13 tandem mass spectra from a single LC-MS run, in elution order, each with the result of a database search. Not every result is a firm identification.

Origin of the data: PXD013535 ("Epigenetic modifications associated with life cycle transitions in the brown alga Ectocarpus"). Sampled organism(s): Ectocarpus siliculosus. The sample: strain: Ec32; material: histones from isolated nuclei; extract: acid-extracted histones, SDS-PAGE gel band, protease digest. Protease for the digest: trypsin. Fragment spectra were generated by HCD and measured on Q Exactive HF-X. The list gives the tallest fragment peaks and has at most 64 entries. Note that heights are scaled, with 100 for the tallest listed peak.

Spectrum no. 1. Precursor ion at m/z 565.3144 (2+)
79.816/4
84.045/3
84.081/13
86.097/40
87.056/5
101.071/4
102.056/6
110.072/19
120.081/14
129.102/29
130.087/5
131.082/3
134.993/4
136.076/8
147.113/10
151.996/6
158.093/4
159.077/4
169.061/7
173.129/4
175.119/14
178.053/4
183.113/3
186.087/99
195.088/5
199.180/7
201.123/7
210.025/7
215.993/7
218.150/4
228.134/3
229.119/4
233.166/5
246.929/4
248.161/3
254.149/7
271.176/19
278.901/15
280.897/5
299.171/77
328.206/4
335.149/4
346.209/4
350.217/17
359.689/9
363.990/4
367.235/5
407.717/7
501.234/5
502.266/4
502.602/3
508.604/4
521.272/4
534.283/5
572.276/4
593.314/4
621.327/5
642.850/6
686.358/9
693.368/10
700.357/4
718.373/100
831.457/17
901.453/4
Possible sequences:
- ANIIPSSTGAAK - high, 99%
Molecular formula: C48H84N14O17; Calculated mass: 1128.6139 Da; Observed mass: 1128.614 Da; Order not fixed by the main ion series: A1-N2, P5-S6, S7-T8, G9-A10
Fragment annotation:
84.08 → K-17 immonium
86.10 → L/I immonium
87.06 → N immonium
129.10 → y(1)-18
130.09 → y(1)-17
131.08 → internal TG-28
147.11 → y(1)
158.09 → a(2)
159.08 → internal TG
169.06 → b(2)-17
186.09 → b(2)
201.12 → y(2)-17
218.15 → y(2)
228.13 → internal NI
271.18 → a(3)
299.17 → b(3)
346.21 → y(4)
359.69 → y(8)(2+)
407.72 → y(9)-17(2+)
501.23 → internal PSSTGA
534.28 → y(6)
700.36 → y(8)-18
718.37 → y(8)
831.46 → y(9)

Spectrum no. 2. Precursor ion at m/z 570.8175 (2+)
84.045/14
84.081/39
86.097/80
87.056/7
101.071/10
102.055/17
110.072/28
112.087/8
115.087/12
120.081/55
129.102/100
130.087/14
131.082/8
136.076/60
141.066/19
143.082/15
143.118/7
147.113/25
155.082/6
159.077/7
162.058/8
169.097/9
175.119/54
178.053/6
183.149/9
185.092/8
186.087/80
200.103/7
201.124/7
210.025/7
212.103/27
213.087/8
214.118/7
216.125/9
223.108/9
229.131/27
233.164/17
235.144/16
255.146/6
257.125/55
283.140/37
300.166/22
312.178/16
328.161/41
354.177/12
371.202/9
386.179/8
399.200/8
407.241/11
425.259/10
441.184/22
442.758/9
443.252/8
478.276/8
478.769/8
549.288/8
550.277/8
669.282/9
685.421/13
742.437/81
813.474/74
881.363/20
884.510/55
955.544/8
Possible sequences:
- GGAAAAGIFLHR - high, 99%
Molecular formula: C51H81N17O13; Calculated mass: 1139.6200 Da; Observed mass: 1139.620 Da; Order not fixed by the main ion series: G1-A3, I8-F9
Fragment annotation:
86.10 → L/I immonium
87.06 → a(2)
110.07 → H immonium
112.09 → R-17 immonium
115.09 → internal AA-28
120.08 → F immonium
143.08 → internal AA
175.12 → y(1)
186.09 → b(3)
200.10 → internal GAA
214.12 → internal AAA
229.13 → a(4)
257.13 → b(4)
300.17 → a(5)
312.18 → y(2)
328.16 → b(5)
371.20 → a(6)
399.20 → b(6)
407.24 → y(7)(2+)
425.26 → y(3)
442.76 → y(8)(2+)
478.28 → y(9)(2+)
685.42 → y(5)
742.44 → y(6)
813.47 → y(7)
884.51 → y(8)
955.54 → y(9)

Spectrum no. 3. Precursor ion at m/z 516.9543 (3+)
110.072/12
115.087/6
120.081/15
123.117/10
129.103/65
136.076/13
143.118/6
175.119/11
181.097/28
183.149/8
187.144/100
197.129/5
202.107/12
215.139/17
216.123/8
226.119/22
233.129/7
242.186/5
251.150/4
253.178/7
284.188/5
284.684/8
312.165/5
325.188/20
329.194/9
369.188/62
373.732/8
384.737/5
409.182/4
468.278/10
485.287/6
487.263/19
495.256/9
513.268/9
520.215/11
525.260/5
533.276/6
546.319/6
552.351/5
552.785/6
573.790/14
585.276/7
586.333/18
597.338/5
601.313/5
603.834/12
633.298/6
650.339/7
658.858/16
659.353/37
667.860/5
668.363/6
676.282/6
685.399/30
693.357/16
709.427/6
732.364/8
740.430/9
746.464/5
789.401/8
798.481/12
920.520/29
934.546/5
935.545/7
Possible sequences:
- TLQN[Deamidated]GVHIVVGTPGR - high, 98%
Molecular formula: C67H113N21O21; Calculated mass: 1547.8420 Da; Observed mass: 1547.841 Da; Order not fixed by the main ion series: T1-L2, G5-V6, G11-T12
Fragment annotation:
110.07 → H immonium
175.12 → y(1)
187.14 → a(2)
197.13 → b(2)-18
215.14 → b(2)
251.15 → internal HI
312.17 → y(3)-17
325.19 → b(3)-18
329.19 → y(3)
409.18 → internal N[Deamidated]GVH
468.28 → y(9)(2+)
487.26 → y(5)
546.32 → y(11)(2+)
586.33 → y(6)
603.83 → y(12)(2+)
658.86 → y(13)-18(2+)
659.35 → b(13)(2+)
667.86 → y(13)(2+)
668.36 → y(7)-17
685.40 → y(7)
798.48 → y(8)
935.55 → y(9)

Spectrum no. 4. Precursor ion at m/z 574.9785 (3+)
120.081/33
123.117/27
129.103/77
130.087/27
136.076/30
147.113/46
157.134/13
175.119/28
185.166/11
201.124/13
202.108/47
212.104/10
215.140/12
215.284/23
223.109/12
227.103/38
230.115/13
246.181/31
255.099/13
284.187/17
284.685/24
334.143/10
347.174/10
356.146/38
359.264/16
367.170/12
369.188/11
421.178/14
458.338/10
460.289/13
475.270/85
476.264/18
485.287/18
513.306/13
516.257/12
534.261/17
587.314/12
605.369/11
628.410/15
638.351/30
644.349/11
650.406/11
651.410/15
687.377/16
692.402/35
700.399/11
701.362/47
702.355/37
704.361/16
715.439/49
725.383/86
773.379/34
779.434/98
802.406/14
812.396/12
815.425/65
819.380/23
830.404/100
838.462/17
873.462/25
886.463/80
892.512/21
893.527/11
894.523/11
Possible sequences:
- KQFAPEEISSM[Oxidation]VLVK at M+1 - high, 99%
Molecular formula: C77H128N18O24S; Calculated mass: 1720.9070 Da; Observed mass: 1721.914 Da (M+1 peak); Order not fixed by the main ion series: K1-A4, P5-E6
Fragment annotation:
120.08 → b(2)-18(2+)
129.10 → y(1)-18
130.09 → y(1)-17
147.11 → y(1)
246.18 → y(2)
334.14 → internal SM[Oxidation]V
347.17 → internal QFA
356.15 → internal PEE
359.26 → y(3)
421.18 → internal SSM[Oxidation]V
458.34 → y(4)
475.27 → b(4)
605.37 → y(5)
692.40 → y(6)
701.36 → b(6)
715.44 → y(7)-64
779.43 → y(7)
802.41 → a(7)
812.40 → b(7)-18
830.40 → b(7)
892.51 → y(8)

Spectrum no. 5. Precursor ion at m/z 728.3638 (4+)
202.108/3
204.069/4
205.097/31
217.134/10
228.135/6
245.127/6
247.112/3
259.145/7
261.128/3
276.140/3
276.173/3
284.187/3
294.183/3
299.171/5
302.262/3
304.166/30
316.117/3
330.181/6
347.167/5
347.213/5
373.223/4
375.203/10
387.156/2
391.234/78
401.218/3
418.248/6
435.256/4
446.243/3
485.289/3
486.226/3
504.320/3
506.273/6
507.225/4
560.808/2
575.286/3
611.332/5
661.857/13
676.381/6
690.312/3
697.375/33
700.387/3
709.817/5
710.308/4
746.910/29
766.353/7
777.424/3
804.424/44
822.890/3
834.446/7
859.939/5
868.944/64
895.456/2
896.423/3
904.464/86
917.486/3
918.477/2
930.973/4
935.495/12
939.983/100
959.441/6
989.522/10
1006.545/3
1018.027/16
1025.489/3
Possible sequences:
- VMLM[Dioxidation]PEDKPETDLIM[Oxidation]IATGTGIAPYR - very low, 30%
- VM[Dioxidation]LMPEDKPETDLIM[Oxidation]IATGTGIAPYR - very low, 10%
The site of the modification is ambiguous.
Observed mass: 2909.426 Da
Fragment annotation, taking the likeliest candidate:
245.13 → y(4)-17(2+)
330.18 → y(6)-17(2+)
506.27 → y(4)
507.23 → b(4)
676.38 → y(6)
709.82 → b(12)(2+)
746.91 → y(14)(2+)
766.35 → b(13)(2+)
777.42 → y(7)
804.42 → y(15)(2+)
822.89 → b(14)(2+)
834.45 → y(8)
896.42 → b(15)(2+)
917.49 → y(9)-18
918.48 → y(9)-17
935.50 → y(9)
989.52 → y(10)-17
1006.55 → y(10)

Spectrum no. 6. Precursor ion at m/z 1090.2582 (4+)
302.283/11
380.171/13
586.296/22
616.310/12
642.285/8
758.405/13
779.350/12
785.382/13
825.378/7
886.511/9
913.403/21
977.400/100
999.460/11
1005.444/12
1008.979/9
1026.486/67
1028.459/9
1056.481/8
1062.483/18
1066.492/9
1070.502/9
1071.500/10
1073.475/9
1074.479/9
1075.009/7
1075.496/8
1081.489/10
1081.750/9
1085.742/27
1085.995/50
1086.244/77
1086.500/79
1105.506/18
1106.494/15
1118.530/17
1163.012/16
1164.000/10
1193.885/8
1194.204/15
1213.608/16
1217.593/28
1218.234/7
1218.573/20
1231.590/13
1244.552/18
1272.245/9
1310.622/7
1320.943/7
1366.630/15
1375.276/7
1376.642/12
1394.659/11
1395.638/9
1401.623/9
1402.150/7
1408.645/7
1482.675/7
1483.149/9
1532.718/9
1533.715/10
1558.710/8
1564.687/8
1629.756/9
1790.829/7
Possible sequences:
- HPYFYAPELLYYANKYN[Deamidated]GVFQEC[Carbamidomethyl]C[Carbamidomethyl]QAEDKGAC[Carbamidomethyl]LLPK - fairly high, 90%
Molecular formula: C199H285N47O58S3; Calculated mass: 4356.9959 Da; Observed mass: 4357.004 Da; Order not fixed by the main ion series: H1-P2, F4-Y5, P7-E8, Y12-K15, G18-E22, C23-D28, K29-K36
Fragment annotation:
380.17 → b(3)-18
616.31 → b(10)(2+)
779.35 → b(6)
825.38 → y(14)(2+)
886.51 → y(8)
1005.44 → b(8)
1008.98 → b(16)-17(2+)
1066.49 → b(17)-17(2+)
1075.01 → b(17)(2+)
1085.74 → precursor-18(4+)
1086.00 → precursor-17(4+)
1086.24 → precursor-17(4+)+i
1086.50 → precursor-17(4+)+2i
1105.51 → y(19)(2+)
1118.53 → b(9)
1163.01 → y(20)(2+)
1193.89 → y(30)(3+)
1213.61 → b(10)-18
1217.59 → y(31)(3+)
1231.59 → b(10)
1244.55 → y(21)(2+)
1320.94 → y(33)(3+)
1375.28 → y(34)(3+)
1376.64 → b(11)-18
1394.66 → b(11)
1482.68 → y(25)(2+)

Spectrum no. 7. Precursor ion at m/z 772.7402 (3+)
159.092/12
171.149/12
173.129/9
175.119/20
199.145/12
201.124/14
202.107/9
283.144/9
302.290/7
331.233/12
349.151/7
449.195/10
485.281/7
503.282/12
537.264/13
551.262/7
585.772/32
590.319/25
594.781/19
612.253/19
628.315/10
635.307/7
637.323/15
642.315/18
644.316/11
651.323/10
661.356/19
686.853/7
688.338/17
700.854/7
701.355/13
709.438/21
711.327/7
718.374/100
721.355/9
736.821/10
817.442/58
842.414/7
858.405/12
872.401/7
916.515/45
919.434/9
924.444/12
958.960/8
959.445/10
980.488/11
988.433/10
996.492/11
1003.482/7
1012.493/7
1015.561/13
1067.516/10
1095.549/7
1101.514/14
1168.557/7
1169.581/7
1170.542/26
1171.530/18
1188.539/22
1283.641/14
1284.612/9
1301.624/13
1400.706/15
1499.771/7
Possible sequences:
- SGC[Propionamide]GYLQHALSIVVVGASGDLAK - medium, 65%
Observed mass: 2315.199 Da
Fragment annotation:
171.15 → internal VV-28
199.15 → internal VV
201.12 → y(2)-17
331.23 → y(3)
485.28 → y(5)-18
503.28 → y(5)
551.26 → b(10)(2+)
585.77 → b(11)-18(2+)
590.32 → y(6)
594.78 → b(11)(2+)
642.32 → b(12)-18(2+)
644.32 → y(7)-17
651.32 → b(12)(2+)
661.36 → y(7)
700.85 → b(13)(2+)
701.36 → y(8)-17
718.37 → y(8)
817.44 → y(9)
916.52 → y(10)
988.43 → b(9)
1015.56 → y(11)
1101.51 → b(10)
1170.54 → b(11)-18
1171.53 → b(11)-17
1188.54 → b(11)
1283.64 → b(12)-18
1284.61 → b(12)-17
1301.62 → b(12)
1400.71 → b(13)
1499.77 → b(14)

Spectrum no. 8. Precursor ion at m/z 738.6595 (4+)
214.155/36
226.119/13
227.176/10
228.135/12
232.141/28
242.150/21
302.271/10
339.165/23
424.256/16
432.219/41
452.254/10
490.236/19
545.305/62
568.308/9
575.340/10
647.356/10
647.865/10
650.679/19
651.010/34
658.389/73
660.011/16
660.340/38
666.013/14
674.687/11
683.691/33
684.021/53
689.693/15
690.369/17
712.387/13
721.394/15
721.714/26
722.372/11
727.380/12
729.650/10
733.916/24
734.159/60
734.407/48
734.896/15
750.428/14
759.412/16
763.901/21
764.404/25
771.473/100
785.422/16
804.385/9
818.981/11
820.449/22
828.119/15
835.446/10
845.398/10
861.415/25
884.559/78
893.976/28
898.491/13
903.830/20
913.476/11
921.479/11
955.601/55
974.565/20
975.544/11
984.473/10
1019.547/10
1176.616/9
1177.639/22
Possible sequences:
- QLNIKPQVDKFIFDDGHAIILLAEGR at M+1 - high, 98%
Molecular formula: C135H216N36O38; Calculated mass: 2949.6076 Da; Observed mass: 2950.609 Da (M+1 peak); Order not fixed by the main ion series: Q1-L2, N3-I4, P6-K10, G16-H17, A23-E24, G25-R26
Fragment annotation:
214.16 → a(2)
226.12 → internal PQ
227.18 → internal II
228.14 → internal LN
232.14 → y(2)
242.15 → b(2)
339.17 → b(3)-17
432.22 → y(4)
452.25 → b(4)-17
545.31 → y(5)
568.31 → internal PQVDK
575.34 → y(11)(2+)
647.87 → b(11)-17(2+)
658.39 → y(6)
666.01 → b(17)(3+)
689.69 → b(18)(3+)
690.37 → y(13)(2+)
727.38 → b(19)(3+)
733.92 → precursor-18(4+)
734.16 → precursor-17(4+)
734.41 → precursor-17(4+)+i
763.90 → y(14)(2+)
764.40 → y(14)(2+)+i
771.47 → y(7)
785.42 → y(21)(3+)
820.45 → y(15)(2+)
828.12 → y(22)(3+)
835.45 → b(14)-17(2+)
884.56 → y(8)
893.98 → y(16)(2+)
903.83 → y(24)(3+)
921.48 → b(16)-17(2+)
955.60 → y(9)
1019.55 → b(9)-17
1177.64 → y(21)(2+)

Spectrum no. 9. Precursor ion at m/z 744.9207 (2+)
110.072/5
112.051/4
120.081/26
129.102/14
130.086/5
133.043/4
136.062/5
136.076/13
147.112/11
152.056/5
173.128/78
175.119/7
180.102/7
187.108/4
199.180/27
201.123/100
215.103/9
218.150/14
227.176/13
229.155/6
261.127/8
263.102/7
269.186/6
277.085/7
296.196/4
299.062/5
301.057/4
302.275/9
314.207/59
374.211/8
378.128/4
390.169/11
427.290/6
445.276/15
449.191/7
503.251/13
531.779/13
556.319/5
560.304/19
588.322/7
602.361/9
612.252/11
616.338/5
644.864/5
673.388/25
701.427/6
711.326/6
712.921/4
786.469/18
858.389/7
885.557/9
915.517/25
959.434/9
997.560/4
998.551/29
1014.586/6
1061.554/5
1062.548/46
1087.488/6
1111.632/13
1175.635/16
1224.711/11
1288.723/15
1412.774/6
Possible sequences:
- TVLIM[Oxidation]ELIN[Deamidated]NIAK - high, 98%
Molecular formula: C66H117N15O21S; Calculated mass: 1487.8269 Da; Observed mass: 1487.827 Da; Order not fixed by the main ion series: T1-V2, N10-I11
Fragment annotation:
129.10 → y(1)-18
130.09 → y(1)-17
147.11 → y(1)
173.13 → a(2)
199.18 → internal LI-28
201.12 → b(2)
218.15 → y(2)
227.18 → internal LI
261.13 → internal IM[Oxidation]
277.09 → internal M[Oxidation]E
296.20 → b(3)-18
314.21 → b(3)
374.21 → internal LIM[Oxidation]
390.17 → internal IM[Oxidation]E
427.29 → b(4)
445.28 → y(4)
503.25 → internal LIM[Oxidation]E
531.78 → y(9)(2+)
556.32 → b(5)-18
560.30 → y(5)
588.32 → y(10)(2+)
644.86 → y(11)(2+)
673.39 → y(6)
712.92 → precursor-64(2+)
786.47 → y(7)
915.52 → y(8)
998.55 → y(9)-64
1062.55 → y(9)
1111.63 → y(10)-64
1175.64 → y(10)
1224.71 → y(11)-64
1288.72 → y(11)

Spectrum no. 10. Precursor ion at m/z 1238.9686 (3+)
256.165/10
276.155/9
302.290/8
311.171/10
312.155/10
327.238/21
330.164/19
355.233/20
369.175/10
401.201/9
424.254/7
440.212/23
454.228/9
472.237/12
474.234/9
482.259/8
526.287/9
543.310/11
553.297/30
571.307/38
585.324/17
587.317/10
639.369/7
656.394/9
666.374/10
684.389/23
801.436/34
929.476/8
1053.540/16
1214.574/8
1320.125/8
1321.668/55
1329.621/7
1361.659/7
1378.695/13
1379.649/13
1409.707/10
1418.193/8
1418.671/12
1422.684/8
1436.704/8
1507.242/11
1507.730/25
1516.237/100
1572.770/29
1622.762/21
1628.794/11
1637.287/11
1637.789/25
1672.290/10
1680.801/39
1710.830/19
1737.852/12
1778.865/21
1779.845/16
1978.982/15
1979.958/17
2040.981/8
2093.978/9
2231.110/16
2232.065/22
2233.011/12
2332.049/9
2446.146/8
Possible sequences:
- VAALSELPVNYILTHDSIGVGEDGPTHQPVETVSGL - fairly high, 90%
Molecular formula: C164H260N42O56; Calculated mass: 3713.8788 Da; Observed mass: 3713.884 Da; Order not fixed by the main ion series: V1-L4, P8-V9, N10-H15, S17-I18, G19-V20, G21-E22, G24-H27, P29-V33, S34-L36
Fragment annotation:
256.17 → internal AAL
276.16 → y(3)
311.17 → internal PVN
312.16 → internal LSE-18
327.24 → a(4)
330.16 → internal LSE
355.23 → b(4)
401.20 → internal ALSE
424.25 → b(5)-18
454.23 → internal QPVE
474.23 → internal PVNY
526.29 → internal PVETV
543.31 → a(6)
553.30 → b(6)-18
571.31 → b(6)
587.32 → internal PVNYI
656.39 → a(7)
666.37 → b(7)-18
684.39 → b(7)
801.44 → y(8)
929.48 → y(9)
1214.57 → y(24)-17(2+)
1321.67 → y(13)
1409.71 → y(27)-17(2+)
1418.19 → y(27)(2+)
1418.67 → y(14)-18
1436.70 → y(14)
1507.24 → y(29)-18(2+)
1507.73 → y(29)-17(2+)
1516.24 → y(29)(2+)
1572.77 → y(30)(2+)
1622.76 → y(16)
1628.79 → y(31)-17(2+)
1637.29 → y(31)(2+)
1637.79 → y(31)(2+)+i
1672.29 → y(32)-17(2+)
1680.80 → y(32)(2+)
1778.87 → y(18)
1978.98 → y(20)
2093.98 → y(21)

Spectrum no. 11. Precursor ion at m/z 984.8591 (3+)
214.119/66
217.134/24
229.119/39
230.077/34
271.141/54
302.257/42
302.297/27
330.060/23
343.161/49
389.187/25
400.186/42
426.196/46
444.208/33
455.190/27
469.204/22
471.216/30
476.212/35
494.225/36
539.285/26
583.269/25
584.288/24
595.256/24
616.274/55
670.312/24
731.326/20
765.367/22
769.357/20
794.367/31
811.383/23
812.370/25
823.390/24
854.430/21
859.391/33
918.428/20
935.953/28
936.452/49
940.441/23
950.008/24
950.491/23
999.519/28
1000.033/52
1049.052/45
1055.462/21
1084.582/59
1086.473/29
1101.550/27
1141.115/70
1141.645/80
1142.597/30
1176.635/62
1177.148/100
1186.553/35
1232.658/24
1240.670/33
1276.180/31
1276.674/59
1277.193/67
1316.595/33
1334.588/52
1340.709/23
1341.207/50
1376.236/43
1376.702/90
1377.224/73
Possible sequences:
- AQAEAQALAVVAEALRDAAGSDAAQLQIAK at M+2 - fairly high, 90%
Molecular formula: C125H212N38O44; Calculated mass: 2949.5520 Da; Observed mass: 2951.555 Da (M+2 peak); Order not fixed by the main ion series: A1-Q2, A12-K30
Fragment annotation:
271.14 → b(3)
400.19 → b(4)
471.22 → b(5)
670.31 → b(7)
854.43 → b(9)
950.01 → y(19)(2+)
999.52 → y(20)(2+)
1049.05 → y(21)(2+)
1084.58 → y(22)(2+)
1141.12 → y(23)(2+)
1176.64 → y(24)(2+)
1240.67 → y(25)(2+)
1276.18 → y(26)(2+)
1276.67 → y(26)(2+)+i
1340.71 → y(27)(2+)
1341.21 → y(27)(2+)+i
1376.24 → y(28)(2+)

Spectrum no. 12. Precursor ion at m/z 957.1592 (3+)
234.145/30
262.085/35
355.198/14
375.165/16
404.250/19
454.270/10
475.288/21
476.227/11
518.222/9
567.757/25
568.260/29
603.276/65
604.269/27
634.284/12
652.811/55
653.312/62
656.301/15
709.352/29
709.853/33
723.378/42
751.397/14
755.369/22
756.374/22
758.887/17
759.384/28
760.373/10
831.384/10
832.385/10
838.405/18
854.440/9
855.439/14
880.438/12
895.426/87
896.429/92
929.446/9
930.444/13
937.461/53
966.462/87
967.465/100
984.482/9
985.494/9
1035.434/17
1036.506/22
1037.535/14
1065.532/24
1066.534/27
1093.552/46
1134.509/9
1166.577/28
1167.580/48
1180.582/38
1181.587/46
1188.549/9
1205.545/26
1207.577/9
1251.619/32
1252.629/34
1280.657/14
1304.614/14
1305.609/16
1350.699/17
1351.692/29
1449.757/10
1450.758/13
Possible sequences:
- NM[Oxidation]ITGTSQADVAVLVVASGVGEFEAGISK at M+3 - high, 99%
Molecular formula: C123H204N32O44S; Calculated mass: 2865.4430 Da; Observed mass: 2868.456 Da (M+3 peak); Order not fixed by the main ion series: N1-M2, T4-T6, S7-D10, G19-V20, F23-E24, G26-I27, S28-K29
Fragment annotation:
234.15 → y(2)
262.09 → b(2)
375.17 → b(3)
404.25 → y(4)
475.29 → y(5)
634.28 → b(6)
751.40 → y(7)
880.44 → y(8)
937.46 → y(9)
1035.43 → b(10)
1093.55 → y(11)
1134.51 → b(11)
1180.58 → y(12)
1181.59 → y(12)+i
1205.55 → b(12)
1251.62 → y(13)
1252.63 → y(13)+i
1304.61 → b(13)
1305.61 → b(13)+i
1350.70 → y(14)
1351.69 → y(14)+i
1449.76 → y(15)
1450.76 → y(15)+i

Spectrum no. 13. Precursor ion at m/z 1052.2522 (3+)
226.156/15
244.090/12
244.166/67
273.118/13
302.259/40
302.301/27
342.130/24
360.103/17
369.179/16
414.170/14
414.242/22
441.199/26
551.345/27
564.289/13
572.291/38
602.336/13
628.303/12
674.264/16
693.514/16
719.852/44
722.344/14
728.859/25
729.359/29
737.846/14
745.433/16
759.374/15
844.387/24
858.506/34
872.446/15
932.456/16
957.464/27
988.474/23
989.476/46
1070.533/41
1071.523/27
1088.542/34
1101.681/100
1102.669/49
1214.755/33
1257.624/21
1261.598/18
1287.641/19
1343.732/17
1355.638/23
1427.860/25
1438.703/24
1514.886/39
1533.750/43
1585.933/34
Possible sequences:
- N[Deamidated]DEELNKLLGEVTIASGGVLPNIHAVLLPK - medium, 75%
- NDEELN[Deamidated]KLLGEVTIASGGVLPNIHAVLLPK - very low, 5%
The site of the modification is ambiguous.
Observed mass: 3153.735 Da
Fragment annotation, taking the likeliest candidate:
226.16 → y(2)-18
244.17 → y(2)
273.12 → internal ASGG
360.10 → b(3)
414.17 → b(7)-17(2+)
551.35 → y(10)(2+)
564.29 → b(10)(2+)
719.85 → b(13)-18(2+)
728.86 → b(13)(2+)
729.36 → b(13)(2+)+i
957.46 → b(8)
1070.53 → b(9)
1101.68 → y(10)
1214.76 → y(11)
1427.86 → y(14)
1438.70 → b(13)-18
1514.89 → y(15)
1585.93 → y(16)